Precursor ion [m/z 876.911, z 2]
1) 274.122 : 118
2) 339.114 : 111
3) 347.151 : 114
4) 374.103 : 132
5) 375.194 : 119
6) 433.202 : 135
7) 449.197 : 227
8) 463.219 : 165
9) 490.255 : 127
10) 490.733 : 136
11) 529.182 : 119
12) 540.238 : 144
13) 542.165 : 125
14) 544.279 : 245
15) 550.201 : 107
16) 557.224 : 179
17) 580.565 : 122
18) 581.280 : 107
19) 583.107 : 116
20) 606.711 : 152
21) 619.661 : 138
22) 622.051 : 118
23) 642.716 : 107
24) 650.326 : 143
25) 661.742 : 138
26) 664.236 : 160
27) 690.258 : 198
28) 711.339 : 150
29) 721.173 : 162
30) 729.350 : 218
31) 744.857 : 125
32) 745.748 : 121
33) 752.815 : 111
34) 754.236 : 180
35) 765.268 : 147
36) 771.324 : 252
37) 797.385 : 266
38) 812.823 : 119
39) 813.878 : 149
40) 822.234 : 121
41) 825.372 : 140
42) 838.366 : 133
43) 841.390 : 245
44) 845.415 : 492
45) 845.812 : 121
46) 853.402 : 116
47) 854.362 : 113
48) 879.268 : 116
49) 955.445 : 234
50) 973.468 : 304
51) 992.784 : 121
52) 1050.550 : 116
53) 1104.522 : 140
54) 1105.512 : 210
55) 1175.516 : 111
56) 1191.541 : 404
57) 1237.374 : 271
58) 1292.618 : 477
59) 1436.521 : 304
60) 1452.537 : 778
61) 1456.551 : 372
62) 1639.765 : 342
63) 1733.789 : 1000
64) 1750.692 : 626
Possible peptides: {"IGEYVSMQGGQDLAER": "strong"}
Mods: none
Chemical formula: C73H117N21O27S
Calculated mass: 1751.8148 Da
Cleavages seen: 7 of 15
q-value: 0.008
Precursor neutral mass: 1751.807 Da
Order not shown by the fragments: G2-Y4, G9-L13, A14-R16
Fragment ions:
* 375.19 = y3+
* 463.22 = b4+
* 544.28 = b5-H2O+
* 845.42 = y8+
* 955.45 = y9-H2O+
* 973.47 = y9+
* 1104.52 = y10+
* 1191.54 = y11+
* 1639.77 = y15+

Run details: Cleaved with trypsin. Instrument of acquisition: timsTOF Pro.